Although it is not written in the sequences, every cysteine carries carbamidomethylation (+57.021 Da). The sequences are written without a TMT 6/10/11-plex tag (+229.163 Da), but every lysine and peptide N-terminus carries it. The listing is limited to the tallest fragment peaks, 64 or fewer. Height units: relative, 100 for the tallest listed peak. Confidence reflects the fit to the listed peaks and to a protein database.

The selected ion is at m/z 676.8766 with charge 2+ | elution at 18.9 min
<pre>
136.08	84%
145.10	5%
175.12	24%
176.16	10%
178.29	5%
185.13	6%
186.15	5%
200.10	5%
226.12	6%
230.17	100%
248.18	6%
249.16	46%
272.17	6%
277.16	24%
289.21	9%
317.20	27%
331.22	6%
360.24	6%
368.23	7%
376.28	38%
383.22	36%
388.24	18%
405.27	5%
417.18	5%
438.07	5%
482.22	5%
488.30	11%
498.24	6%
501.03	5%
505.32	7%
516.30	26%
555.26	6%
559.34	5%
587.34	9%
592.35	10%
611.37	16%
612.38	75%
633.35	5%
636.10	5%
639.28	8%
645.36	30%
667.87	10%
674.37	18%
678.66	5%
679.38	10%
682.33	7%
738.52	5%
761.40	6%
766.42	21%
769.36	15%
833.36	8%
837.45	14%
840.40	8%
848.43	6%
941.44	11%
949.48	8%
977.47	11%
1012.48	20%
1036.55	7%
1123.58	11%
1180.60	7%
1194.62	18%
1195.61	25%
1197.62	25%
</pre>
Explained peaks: y1 +K 376.28 | y2 +E 505.32 | y3 +S 592.35 | y4 +S 679.38 | y5 +S 766.42 | y6 +A 837.45 | y8 +AQ 1036.55 | b1 +S 317.20 | b2 +A 388.24 | b3 +Q 516.30 | b4 +A 587.34 | b5 +S 674.37 | b6 +S 761.40 | b7 +S 848.43 | b8 +E 977.47 | a1 289.21 | a2 360.24 | a3 488.30 | a4 559.34 | a8 949.48 | p-H2O^2 667.87 | whole tag 230.17
Best match: SAQASSSEK - firm
Theoretical neutral mass: 1351.7349 Da | Precursor mass error: +2.8 ppm | Bond coverage: 8 of 8 | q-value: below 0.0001 | From protein: Protein ITPRID2 (Itprid2, Q922B9) | Residues: 436-444 | Measured neutral mass: 1351.739 Da

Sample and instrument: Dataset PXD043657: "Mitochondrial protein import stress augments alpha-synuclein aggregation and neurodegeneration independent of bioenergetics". Taxon: Mus musculus. Experimental condition: material: spinal cord, Triton X-100 insoluble fraction; extract: 0.5% Triton X-100 insoluble fraction. The digest was prepared with trypsin. The experiment used Orbitrap Fusion Lumos as its mass spectrometer.